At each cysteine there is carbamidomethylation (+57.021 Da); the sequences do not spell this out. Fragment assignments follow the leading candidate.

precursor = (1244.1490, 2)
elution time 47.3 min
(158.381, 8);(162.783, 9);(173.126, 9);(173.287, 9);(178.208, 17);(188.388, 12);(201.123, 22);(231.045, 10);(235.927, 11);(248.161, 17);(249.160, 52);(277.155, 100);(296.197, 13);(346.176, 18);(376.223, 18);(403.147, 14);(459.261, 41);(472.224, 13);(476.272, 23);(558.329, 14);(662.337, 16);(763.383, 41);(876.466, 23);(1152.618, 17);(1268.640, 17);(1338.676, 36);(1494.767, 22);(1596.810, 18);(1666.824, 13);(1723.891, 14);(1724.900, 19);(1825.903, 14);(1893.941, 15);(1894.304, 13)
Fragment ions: 277.155 b2; 249.160 a2; 763.383 y7; 459.261 b4-H2O; 1338.676 y12; 876.466 y8; 476.272 y4; 201.123 internal-VT; 1494.767 y14; 1724.900 b17; 376.223 b3; 1152.618 y10; 248.161 y2; 662.337 y6; 1893.941 y19-H2O; 403.147 internal-TADD; 558.329 b5-H2O; 1723.891 y17
Likeliest peptide: YIVTVSTGATGVADYLLTADDITK
Estimated confidence: near certain
Modified residues: none
Formula: C111H179N25O39
Monoisotopic mass: 2486.2792 Da
Mass error: +1.7 ppm
From protein: Hypothetical lipoprotein (Fjoh_4268, A5FBZ6)
Measured neutral mass: 2486.283 Da

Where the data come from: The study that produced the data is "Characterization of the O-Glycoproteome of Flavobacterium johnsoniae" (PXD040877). The specimen is from Flavobacterium johnsoniae UW101. Sample conditions: strain: UW101; extract: SDS-PAGE gel bands, trypsin digest. Digestion protease: trypsin. The spectra were recorded on Orbitrap Fusion Lumos.